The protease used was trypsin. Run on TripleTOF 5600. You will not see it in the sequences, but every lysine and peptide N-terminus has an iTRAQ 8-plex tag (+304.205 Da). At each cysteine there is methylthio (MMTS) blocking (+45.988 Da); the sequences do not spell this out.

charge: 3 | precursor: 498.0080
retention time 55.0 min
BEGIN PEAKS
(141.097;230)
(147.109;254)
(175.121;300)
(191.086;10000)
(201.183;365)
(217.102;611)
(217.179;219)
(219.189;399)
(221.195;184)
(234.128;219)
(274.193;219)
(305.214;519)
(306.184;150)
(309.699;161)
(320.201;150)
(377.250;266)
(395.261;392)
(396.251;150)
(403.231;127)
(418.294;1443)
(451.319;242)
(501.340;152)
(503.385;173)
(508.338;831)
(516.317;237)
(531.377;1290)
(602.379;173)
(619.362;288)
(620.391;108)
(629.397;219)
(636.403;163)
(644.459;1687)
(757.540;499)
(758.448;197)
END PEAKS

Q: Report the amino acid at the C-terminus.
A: It is lysine (K).

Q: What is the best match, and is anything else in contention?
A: {"LLLLVQGK": "99%"}

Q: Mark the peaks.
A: 451.319: y1; 508.338: y2; 636.403: y3; 418.294: b1; 531.377: b2; 644.459: b3; 757.540: b4; 619.362: y3-NH3; 503.385: a2

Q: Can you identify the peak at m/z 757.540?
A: mz=757.540; ion=b4; description=the first 4 residues (LLLL), charge 1+

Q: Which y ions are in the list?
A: y1, y2 and y3.

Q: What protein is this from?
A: Nucleolar protein 3 (NOL3, O60936), residues 61 to 68.

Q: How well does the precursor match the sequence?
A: With a calculated m/z of 498.0076, the error comes to +0.8 ppm.